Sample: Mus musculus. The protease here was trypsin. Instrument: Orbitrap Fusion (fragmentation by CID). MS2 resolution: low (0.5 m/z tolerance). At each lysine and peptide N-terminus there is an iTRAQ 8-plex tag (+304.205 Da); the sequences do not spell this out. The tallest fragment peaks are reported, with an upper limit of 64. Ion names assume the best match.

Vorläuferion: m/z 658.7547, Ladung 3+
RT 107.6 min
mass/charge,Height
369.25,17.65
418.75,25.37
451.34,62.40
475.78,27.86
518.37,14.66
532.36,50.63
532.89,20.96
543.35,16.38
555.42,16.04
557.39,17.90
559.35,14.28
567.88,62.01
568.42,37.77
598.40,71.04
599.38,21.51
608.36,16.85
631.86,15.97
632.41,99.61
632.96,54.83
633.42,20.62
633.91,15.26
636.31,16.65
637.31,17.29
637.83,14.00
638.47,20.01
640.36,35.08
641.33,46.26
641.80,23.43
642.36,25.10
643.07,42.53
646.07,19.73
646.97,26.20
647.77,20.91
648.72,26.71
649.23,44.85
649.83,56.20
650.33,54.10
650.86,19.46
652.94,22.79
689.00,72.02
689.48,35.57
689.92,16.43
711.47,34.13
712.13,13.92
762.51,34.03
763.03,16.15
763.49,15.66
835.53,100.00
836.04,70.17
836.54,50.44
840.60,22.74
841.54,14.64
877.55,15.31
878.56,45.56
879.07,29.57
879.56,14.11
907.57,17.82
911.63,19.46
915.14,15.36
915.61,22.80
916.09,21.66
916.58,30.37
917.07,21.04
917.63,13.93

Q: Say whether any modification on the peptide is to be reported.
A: The answer is no.

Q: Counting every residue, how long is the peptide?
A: 9 residues in total.

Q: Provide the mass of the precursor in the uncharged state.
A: M = (m/z − 1.00728) × 3 = 1973.242 Da.

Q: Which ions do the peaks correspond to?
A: b1^2 369.25, b2^2 418.75, y1 451.34, b3^2 475.78, b4^2 532.36, b5^2 567.88, y2 598.40, y2 13C 599.38, b6^2 632.41, prec-H2O^3 652.94, b7^2 689.00, y3 711.47, b8^2 762.51, y4 840.60, y4 13C 841.54, y5 911.63

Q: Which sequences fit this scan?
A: KVNLAELFK
Posterior probability: 0.99

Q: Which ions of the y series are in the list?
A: y1, y2, y3, y4 and y5.

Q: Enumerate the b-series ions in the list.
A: b1, b2, b3, b4, b5, b6, b7 and b8.